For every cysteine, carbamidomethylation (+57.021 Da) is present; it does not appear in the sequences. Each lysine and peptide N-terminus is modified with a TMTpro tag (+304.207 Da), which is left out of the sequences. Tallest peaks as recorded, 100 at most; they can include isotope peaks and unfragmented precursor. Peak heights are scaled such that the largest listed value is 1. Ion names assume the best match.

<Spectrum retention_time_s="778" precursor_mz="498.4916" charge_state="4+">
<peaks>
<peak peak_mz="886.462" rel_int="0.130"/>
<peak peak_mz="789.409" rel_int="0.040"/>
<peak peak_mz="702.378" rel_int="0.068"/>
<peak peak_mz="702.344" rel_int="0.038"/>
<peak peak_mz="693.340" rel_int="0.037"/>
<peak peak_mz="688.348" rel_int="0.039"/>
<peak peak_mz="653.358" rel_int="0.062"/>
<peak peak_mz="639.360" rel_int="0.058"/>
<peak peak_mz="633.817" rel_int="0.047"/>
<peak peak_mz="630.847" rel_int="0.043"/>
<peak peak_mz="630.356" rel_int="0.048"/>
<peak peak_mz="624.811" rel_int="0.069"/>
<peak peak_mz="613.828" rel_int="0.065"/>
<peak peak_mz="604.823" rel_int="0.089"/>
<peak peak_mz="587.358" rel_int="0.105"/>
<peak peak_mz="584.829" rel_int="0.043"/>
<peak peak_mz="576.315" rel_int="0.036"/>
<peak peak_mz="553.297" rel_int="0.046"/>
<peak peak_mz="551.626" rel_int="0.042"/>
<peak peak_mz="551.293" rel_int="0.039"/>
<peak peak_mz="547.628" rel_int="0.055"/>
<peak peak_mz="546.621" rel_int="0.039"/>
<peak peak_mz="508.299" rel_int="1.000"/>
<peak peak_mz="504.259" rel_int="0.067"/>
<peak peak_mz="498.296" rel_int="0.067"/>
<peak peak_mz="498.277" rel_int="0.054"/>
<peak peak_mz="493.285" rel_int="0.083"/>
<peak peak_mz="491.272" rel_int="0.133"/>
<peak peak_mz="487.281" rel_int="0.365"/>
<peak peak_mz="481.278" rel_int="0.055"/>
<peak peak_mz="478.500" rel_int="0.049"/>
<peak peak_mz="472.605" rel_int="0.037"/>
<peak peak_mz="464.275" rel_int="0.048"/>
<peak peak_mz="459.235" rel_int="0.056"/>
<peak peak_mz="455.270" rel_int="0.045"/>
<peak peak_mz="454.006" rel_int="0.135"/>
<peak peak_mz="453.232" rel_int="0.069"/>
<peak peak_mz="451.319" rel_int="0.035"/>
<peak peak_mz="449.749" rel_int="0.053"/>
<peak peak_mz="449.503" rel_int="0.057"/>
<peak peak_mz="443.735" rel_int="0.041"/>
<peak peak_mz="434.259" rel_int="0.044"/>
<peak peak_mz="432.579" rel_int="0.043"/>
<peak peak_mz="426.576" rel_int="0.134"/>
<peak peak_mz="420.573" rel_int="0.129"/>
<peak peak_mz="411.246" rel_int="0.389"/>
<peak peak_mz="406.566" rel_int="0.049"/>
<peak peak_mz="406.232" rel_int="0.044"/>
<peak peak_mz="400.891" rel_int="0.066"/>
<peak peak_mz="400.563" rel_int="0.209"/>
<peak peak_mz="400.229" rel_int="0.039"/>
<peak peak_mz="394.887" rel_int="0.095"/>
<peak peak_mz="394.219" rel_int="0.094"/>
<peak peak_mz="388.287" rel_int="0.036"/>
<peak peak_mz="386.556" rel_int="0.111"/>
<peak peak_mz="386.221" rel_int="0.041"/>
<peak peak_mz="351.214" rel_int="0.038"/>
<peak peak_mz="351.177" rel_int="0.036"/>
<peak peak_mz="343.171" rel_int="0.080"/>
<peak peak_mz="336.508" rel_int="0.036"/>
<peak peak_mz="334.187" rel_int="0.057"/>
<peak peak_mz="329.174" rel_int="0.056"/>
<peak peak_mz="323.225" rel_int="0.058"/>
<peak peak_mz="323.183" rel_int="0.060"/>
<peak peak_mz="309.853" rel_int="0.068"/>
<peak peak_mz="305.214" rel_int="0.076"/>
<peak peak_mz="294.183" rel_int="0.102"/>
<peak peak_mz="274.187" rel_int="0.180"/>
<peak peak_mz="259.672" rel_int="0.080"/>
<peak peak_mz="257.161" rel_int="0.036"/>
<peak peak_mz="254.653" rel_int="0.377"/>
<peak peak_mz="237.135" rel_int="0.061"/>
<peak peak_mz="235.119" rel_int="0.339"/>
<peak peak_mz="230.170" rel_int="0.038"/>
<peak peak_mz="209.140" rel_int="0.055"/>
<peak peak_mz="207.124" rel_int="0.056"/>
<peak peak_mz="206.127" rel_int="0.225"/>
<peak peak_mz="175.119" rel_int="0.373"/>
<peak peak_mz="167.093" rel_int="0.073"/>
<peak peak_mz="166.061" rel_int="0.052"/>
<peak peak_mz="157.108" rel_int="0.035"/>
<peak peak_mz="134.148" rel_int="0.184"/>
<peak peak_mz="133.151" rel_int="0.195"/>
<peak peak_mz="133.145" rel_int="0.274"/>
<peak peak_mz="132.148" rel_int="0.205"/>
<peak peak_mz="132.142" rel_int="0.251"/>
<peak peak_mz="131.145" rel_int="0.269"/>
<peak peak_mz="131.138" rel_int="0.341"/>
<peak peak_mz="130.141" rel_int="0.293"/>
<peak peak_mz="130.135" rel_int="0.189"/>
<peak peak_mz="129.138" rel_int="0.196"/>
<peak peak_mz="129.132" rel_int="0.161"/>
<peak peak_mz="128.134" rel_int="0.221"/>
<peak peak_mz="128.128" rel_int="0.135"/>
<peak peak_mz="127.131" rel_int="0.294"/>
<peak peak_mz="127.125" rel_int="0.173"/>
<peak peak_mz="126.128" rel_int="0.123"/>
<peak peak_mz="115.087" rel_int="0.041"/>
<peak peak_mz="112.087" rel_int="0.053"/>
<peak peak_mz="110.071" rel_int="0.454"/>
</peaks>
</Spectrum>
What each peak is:
110.071,imm(H)
112.087,imm(R-NH3)
126.128,reporter ion
127.125,reporter ion
127.131,reporter ion
128.128,reporter ion
128.134,reporter ion
129.132,reporter ion
129.138,reporter ion
130.135,reporter ion
130.141,reporter ion
131.138,reporter ion
131.145,reporter ion
132.142,reporter ion
132.148,reporter ion
133.145,reporter ion
133.151,reporter ion
134.148,reporter ion
157.108,y1-H2O
175.119,y1
206.127,y3++
207.124,internal-HP-CO
209.140,internal-HV-CO
235.119,internal-HP
237.135,internal-HV
254.653,y4++
257.161,y2-NH3
259.672,b2++
274.187,y2
294.183,b3-H3PO4++
305.214,tag ion
323.183,y5++
334.187,internal-PHV
343.171,b3++
394.219,y3-NH3
411.246,y3
443.735,y8++
491.272,y4-NH3
504.259,b6-H3PO4++
508.299,y4
587.358,b3-H3PO4
604.823,y11-H3PO4++
624.811,b9-H3PO4++
693.340,b10-H3PO4++
702.378,y6
789.409,y7
886.462,y8
Rank 1: GRS(ph)PRS(ph)PSGHPHVR (99%)
Theoretical neutral mass: 1989.9372 Da
Mass error: +0.0 ppm
Share of listed intensity explained: 71%
Bond coverage: 10 of 13
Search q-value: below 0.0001
Source protein: Palladin (PALLD, Q8WX93)

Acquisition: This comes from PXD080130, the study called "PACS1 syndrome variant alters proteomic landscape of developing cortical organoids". The sample under study is from Homo sapiens. Conditions of this sample: material: cortical organoids. Proteolysis was carried out with trypsin. Which instrument and fragmentation? Orbitrap Fusion Lumos and HCD.